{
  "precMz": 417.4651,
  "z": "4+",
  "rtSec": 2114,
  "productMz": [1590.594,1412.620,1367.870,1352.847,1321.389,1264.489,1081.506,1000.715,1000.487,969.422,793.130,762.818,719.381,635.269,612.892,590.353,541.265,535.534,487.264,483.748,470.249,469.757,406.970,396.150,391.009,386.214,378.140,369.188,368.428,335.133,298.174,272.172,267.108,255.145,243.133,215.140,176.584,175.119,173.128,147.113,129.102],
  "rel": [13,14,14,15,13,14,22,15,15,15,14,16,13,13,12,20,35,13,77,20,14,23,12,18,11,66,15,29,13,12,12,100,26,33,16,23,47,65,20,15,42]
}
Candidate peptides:
- IKEHEESLDVTNPR (strong, 90%)
Formula: C70H115N21O26; Bonds covered: 6 of 13; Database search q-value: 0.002; Measured neutral mass: 1665.831 Da; Stretches of unproven order: I1-L8
Annotation:
y1: 175.12
y2: 272.17
y3: 386.21
y4: 487.26
b8^2: 483.75
b9: 1081.51
b9^2: 541.27
y2-NH3: 255.15
y3-NH3: 369.19
int. EH: 267.11
int. EHE-H2O: 378.14
int. EHE: 396.15

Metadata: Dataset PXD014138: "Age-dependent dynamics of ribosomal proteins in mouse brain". Sample source (organism): Mus musculus. Recorded for this sample: strain: CD-1 IGS. Digestion of the proteins employed trypsin. MS/MS acquired on Orbitrap Fusion.